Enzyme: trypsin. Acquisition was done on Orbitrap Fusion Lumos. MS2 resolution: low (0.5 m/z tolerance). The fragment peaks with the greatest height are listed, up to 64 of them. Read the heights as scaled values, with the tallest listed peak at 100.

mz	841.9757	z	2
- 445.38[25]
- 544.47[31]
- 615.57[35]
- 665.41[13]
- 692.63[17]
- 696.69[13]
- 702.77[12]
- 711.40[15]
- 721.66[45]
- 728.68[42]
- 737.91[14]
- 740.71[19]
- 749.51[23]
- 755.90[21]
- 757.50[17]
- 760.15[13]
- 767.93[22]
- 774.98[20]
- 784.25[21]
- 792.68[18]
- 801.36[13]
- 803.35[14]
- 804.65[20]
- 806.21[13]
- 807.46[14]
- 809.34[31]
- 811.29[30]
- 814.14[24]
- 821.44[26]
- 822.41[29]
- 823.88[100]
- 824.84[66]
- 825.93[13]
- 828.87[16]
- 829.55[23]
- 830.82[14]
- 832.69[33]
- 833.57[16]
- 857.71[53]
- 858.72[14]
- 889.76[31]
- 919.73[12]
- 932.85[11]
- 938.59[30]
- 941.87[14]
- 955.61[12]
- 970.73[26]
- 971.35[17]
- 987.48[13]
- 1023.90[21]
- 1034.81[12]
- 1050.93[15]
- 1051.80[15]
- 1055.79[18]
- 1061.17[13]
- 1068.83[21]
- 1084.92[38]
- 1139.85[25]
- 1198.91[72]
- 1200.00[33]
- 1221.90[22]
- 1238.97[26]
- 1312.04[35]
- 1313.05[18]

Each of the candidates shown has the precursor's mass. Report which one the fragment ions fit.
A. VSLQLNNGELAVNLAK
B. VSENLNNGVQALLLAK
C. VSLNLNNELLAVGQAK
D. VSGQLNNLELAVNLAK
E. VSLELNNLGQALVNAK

Chosen: D (VSGQLNNLELAVNLAK). b and y ion matches: 11 for A, 3 for B, 3 for C, 14 for D and 6 for E.

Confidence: 0.99
Peak annotations: 445.38: y_4+; 544.47: y_5+; 615.57: y_6+; 728.68: y_7+; 792.68: y_15++; 832.69: precursor-H2O++; 857.71: y_8+; 858.72: y_8+ isotope; 938.59: b_9-NH3+; 955.61: b_9+; 970.73: y_9+; 1051.80: b_10-NH3+; 1068.83: b_10+; 1084.92: y_10+; 1139.85: b_11+; 1198.91: y_11+; 1200.00: y_11+ isotope; 1221.90: b_12-NH3+; 1238.97: b_12+; 1312.04: y_12+; 1313.05: y_12+ isotope